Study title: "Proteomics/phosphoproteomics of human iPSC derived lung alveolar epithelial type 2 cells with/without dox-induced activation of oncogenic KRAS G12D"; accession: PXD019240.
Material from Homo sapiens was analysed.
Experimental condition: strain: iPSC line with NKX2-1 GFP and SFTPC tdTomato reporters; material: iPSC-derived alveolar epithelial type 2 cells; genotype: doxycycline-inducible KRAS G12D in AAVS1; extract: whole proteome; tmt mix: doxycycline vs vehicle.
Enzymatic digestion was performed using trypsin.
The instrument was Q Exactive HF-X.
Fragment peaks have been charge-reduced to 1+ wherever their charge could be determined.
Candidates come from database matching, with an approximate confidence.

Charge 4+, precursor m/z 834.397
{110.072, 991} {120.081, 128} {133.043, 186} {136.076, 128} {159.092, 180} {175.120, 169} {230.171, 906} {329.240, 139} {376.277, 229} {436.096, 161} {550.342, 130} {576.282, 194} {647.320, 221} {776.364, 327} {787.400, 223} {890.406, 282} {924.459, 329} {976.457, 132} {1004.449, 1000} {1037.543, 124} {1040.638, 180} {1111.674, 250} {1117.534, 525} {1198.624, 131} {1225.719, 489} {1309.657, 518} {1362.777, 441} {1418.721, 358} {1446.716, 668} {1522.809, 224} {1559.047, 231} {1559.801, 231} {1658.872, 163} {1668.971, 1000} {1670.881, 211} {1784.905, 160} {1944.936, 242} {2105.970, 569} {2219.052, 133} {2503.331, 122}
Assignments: 376.277: y1 +K(+229.16), 1040.638: y4 +FC(+57.02)K(+229.16), 1111.674: y5 +A, 1225.719: y6 +N, 1362.777: y7 +H, 1522.809: y8 +C(+57.02), 1784.905: y10 +DF, 1944.936: y11 +C(+57.02), 576.282: b2 +(+229.16)-WC(+57.02), 647.320: b3 +A, 776.364: b4 +E, 890.406: b6 +GG, 1004.449: b7 +N, 1117.534: b8 +L, 976.457: a7, 436.096: internal C(+57.02)C(+57.02)D, 110.072: imm H, 120.081: imm F, 133.043: imm C(cam), 159.092: imm W, 230.171: whole tag
Interpretation: (+229.16)-WC(+57.02)AEGGNLIC(+57.02)C(+57.02)DFC(+57.02)HNAFC(+57.02)K(+229.16)K(+229.16)
Conf.: confident, 99%
Molecular formula: C135[13C]12H223N36[15N]3O39S5
Explained intensity: 57%
Cleavages seen: 14 of 20
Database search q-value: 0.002
From protein: Transcriptional regulator ATRX (ATRX, P46100)
Location: 222-242
Observed mass: 3333.559 Da